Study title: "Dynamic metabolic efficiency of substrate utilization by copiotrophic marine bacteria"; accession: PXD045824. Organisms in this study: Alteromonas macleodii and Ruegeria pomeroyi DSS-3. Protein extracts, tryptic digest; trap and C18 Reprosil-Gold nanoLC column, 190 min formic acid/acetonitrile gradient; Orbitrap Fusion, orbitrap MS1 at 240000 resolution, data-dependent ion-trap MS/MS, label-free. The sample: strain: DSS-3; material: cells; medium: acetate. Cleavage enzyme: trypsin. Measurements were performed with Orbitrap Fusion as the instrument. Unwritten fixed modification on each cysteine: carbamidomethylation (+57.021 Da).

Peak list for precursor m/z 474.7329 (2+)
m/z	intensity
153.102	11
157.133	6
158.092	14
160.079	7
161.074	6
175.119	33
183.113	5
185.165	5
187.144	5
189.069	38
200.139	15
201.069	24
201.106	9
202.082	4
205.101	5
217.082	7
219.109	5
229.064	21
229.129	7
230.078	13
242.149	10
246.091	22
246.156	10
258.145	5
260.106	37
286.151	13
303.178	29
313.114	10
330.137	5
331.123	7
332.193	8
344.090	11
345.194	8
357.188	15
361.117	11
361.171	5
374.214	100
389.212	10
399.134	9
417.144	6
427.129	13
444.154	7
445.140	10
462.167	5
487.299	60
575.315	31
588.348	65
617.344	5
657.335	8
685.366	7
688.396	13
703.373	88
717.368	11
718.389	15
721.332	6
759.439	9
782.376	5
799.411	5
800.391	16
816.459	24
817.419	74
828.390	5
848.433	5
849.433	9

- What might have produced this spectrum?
  MNDTIAGAR [confident, 99%]

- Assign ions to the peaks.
  m/z 158.092: y1-NH3
m/z 175.119: y1
m/z 202.082: int ND-CO
m/z 217.082: int DT
m/z 229.064: b2-NH3
m/z 229.129: y2-NH3
m/z 230.078: int ND
m/z 242.149: int IAG
m/z 246.091: b2
m/z 246.156: y2
m/z 286.151: y3-NH3
m/z 303.178: y3
m/z 313.114: int NDT-H2O
m/z 331.123: int NDT
m/z 344.090: b3-NH3
m/z 357.188: y4-NH3
m/z 361.117: b3
m/z 374.214: y4
m/z 444.154: b4-H2O
m/z 445.140: b4-NH3
m/z 462.167: b4
m/z 487.299: y5
m/z 588.348: y6
m/z 685.366: y7-H2O
m/z 703.373: y7
m/z 799.411: y8-H2O
m/z 800.391: y8-NH3
m/z 817.419: y8

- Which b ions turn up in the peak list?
  b2, b3 and b4.

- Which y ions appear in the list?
  y1, y2, y3, y4, y5, y6, y7 and y8.

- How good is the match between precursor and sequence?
  Calc. m/z 474.7320, error +1.9 ppm.

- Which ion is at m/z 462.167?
  Ion b4 is the peak at m/z 462.167: the first 4 residues (MNDT), charge 1+.